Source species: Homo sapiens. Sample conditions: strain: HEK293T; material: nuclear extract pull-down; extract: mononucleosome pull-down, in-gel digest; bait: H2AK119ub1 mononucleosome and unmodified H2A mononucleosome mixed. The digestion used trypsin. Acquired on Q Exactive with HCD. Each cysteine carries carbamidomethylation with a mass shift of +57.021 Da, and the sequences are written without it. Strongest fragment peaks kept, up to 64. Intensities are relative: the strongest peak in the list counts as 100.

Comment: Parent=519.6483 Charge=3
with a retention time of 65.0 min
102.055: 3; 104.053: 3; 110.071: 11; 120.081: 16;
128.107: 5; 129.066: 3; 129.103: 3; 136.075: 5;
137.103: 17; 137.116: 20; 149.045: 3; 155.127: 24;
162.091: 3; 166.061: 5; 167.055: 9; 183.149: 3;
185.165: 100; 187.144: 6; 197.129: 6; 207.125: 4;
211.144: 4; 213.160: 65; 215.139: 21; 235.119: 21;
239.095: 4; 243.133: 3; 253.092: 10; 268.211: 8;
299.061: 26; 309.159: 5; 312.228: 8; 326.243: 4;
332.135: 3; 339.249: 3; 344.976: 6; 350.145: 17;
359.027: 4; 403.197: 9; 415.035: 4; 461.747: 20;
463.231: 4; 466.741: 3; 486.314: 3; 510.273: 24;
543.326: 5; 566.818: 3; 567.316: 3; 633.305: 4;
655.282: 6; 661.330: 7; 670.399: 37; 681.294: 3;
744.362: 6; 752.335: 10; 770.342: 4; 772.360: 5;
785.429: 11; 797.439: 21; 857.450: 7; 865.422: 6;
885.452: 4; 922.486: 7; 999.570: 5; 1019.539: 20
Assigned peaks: 155.127 -> y1 | 268.211 -> y2 | 339.249 -> y3 | 486.314 -> y4 | 670.399 -> y6 | 785.429 -> y7 | 922.486 -> y8 | 461.747 -> y8^2 | 1019.539 -> y9 | 510.273 -> y9^2 | 566.818 -> y10^2 | 213.160 -> b2 | 326.243 -> b3 | 137.116 -> y1-18 | 185.165 -> a2 | 183.149 -> internal LP-28 | 207.125 -> internal PH-28 | 211.144 -> internal LP | 235.119 -> internal PH | 253.092 -> internal HD | 312.228 -> internal VLV | 350.145 -> internal PHD | 403.197 -> internal PSFA | 463.231 -> internal LPHD | 681.294 -> internal PHDPSF | 110.071 -> imm(H) | 120.081 -> imm(F) | 567.316 -> y10^2 iso1
Proposed peptides:
1. IVLVLPHDPSFAIK(+8): almost certain, 99%
Mass error: +0.8 ppm
Intensity explained: 66%
Backbone bonds with an ion: 11 of 13
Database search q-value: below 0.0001
Taxon: Homo sapiens
Measured neutral mass: 1555.923 Da